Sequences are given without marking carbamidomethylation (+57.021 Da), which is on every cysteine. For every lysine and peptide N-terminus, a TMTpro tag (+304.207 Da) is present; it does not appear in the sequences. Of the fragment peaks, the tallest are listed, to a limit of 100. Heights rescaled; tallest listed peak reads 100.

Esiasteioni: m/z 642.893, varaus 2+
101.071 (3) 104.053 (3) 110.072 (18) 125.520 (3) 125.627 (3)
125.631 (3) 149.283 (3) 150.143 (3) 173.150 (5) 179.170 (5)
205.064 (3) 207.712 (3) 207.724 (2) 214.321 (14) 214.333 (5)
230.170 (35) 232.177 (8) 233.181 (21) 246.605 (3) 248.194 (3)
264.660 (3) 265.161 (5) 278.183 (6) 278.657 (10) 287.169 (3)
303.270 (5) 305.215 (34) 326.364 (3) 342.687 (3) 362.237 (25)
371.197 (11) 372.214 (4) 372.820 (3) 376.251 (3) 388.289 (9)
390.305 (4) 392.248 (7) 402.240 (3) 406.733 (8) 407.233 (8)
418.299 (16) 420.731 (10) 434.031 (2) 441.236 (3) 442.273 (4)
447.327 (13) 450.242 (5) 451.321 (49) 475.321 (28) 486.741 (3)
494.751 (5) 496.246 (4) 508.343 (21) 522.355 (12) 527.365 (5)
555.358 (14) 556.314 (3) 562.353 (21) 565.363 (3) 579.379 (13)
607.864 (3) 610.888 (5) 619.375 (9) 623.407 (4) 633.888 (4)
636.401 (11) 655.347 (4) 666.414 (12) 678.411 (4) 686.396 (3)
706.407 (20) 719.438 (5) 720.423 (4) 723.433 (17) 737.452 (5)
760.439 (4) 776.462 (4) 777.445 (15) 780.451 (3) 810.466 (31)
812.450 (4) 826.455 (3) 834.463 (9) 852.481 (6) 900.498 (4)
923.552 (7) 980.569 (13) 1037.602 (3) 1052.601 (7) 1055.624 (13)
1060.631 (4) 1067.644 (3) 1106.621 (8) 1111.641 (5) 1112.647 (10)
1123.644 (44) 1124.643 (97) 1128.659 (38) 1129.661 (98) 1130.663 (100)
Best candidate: GISGSAGK, confident
Theoretical neutral mass: 1283.7694 Da; Explained intensity: 28%; Bond coverage: 7 of 7; Protein match: Guanine nucleotide-binding protein subunit beta-like protein 1 (GNB1L, Q9BYB4); Observed mass: 1283.771 Da
Fragment matches: y1 (451.32), cleaved tag (305.22), y6 (810.47), b2 (475.32), b1 (362.24), y2 (508.34), b3 (562.35), b5 (706.41), y5 (723.43), b6 (777.45), a2 (447.33), y3 (579.38), y4 (666.41), b4 (619.38), b7 (834.46), y7 (923.55), prec-H2O++ (633.89), a5 (678.41)

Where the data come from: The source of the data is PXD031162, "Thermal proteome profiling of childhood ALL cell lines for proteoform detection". The sample comes from Homo sapiens. Experimental condition: material: cells; health: childhood B cell precursor acute lymphoblastic leukemia; extract: soluble protein after heat treatment; fraction: 57. For digestion, trypsin was used. Data were collected with HCD fragmentation on Q Exactive HF.